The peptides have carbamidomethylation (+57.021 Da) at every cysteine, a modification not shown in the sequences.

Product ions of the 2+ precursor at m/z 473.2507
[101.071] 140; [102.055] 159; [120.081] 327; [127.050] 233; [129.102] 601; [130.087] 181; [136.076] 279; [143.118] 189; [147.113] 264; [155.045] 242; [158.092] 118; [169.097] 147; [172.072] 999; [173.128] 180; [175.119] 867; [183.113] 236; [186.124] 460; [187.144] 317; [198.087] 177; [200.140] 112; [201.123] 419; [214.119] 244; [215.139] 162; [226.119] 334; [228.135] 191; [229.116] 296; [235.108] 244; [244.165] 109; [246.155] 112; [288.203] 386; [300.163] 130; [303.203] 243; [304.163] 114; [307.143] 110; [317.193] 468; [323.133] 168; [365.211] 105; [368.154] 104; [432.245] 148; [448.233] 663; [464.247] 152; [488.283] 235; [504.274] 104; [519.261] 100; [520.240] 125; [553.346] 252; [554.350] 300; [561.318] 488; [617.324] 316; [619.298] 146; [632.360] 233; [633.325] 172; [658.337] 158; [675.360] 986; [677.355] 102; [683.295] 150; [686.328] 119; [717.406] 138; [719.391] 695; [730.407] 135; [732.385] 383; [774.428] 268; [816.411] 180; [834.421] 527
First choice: GNVNLMAAR
Conf.: 99%
Chemical formula: C38H68N14O12S
Share of listed intensity explained: 33%
Backbone bonds with an ion: 7 of 8
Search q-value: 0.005
Peptide ends: one end was not made by the enzyme
Order taken from the database: G1-N2
What each peak is: 155.045: b2-17, 158.092: y1-17, 172.072: b2, 175.119: y1, 246.155: y2, 300.163: y3-17, 317.193: y3, 368.154: b4-17, 448.233: y4, 464.247: precursor-18^2, 561.318: y5, 658.337: y6-17, 675.360: y6, 774.428: y7

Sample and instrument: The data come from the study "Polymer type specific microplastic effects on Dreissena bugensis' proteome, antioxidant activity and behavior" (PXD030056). The sample material stems from Dreissena rostriformis bugensis. Quagga mussels (Dreissena bugensis) were exposed for nine days to microplastic particles of polyamide, polyethylene terephthalate, polystyrene or polylactic acid, or to ground mussel shell as a natural particle control. Behaviour, antioxidant enzyme activity and the digestive gland proteome were compared between exposure groups. Recorded for this sample: material: digestive gland. Protein digestion was performed with trypsin. Instrument | Q Exactive HF-X.